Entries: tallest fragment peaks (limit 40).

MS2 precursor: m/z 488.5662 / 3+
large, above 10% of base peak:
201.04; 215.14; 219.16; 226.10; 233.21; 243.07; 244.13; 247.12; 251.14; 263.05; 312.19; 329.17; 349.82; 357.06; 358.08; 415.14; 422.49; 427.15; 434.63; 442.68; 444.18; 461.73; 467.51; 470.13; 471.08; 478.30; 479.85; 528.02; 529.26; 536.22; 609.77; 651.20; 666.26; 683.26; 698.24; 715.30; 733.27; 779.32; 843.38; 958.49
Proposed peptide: DM(ox)FVASVHEGLDK
Conf.: 0.90
PTMs: oxidation on M2; Theoretical neutral mass: 1462.6762 Da; Bonds covered: 5 of 12; Protein match: Protein LiaH (liaH, O32201); Residues: 8-20; Measured neutral mass: 1462.677 Da
Interpreted peaks: {"b2": 263.05, "y6(2+)": 349.82, "y4-NH3": 415.14, "y8(2+)": 442.68, "y9(2+)": 478.30, "y10(2+)": 528.02, "b10-H2O(2+)": 536.22, "y6": 698.24}

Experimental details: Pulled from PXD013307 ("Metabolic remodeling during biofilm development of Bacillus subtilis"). Taxon: Bacillus subtilis subsp. subtilis NCIB 3610 = ATCC 6051 = DSM 10. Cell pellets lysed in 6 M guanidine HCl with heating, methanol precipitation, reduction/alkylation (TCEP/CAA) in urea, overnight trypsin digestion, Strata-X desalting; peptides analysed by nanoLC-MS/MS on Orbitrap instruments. The sample: strain: NCIB 3610; material: pellicle biofilm cells; time: 32 h. Enzyme: trypsin. Fragmentation type: HCD. The fragment scans are low resolution (about ±0.5 m/z).